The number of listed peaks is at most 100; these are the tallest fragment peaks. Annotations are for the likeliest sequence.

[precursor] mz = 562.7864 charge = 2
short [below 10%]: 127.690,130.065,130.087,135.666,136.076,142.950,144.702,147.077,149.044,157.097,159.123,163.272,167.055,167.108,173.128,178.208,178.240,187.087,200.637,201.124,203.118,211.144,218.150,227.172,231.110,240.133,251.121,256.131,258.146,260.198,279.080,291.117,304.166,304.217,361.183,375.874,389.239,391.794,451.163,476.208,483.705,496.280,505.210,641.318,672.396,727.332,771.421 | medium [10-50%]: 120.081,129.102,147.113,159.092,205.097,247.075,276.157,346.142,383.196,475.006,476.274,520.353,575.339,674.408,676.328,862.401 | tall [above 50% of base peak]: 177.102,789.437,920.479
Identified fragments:
  147.11 y1
  276.16 y2
  389.24 y3
  476.27 y4
  575.34 y5
  674.41 y6
  789.44 y7
  920.48 y8
  205.10 b2
  451.16 b4
  129.10 y1-H2O
  130.09 y1-NH3
  258.15 y2-H2O
  771.42 y7-H2O
  187.09 b2-H2O
  177.10 a2
  173.13 SI-CO internal
  201.12 SI internal
  247.08 MD internal
  346.14 MDV internal
  120.08 imm F
Call: GFMDVVSIEK (high, 99%)
Modified residues: none; Error: -0.1 ppm; Explained intensity: 72%; Termini: one end was not made by the enzyme

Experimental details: The study covers Spodoptera frugiperda and Trichoplusia ni. Conditions of this sample: strain: High Five; material: cells; extract: tryptic peptides, high pH reversed-phase prefractionated; method: MaxQuant Andromeda peak list, HCD FTMS. The proteins underwent trypsin digestion. Peaks come from MaxQuant's processed lists, in which most multiply charged fragments are given as 1+.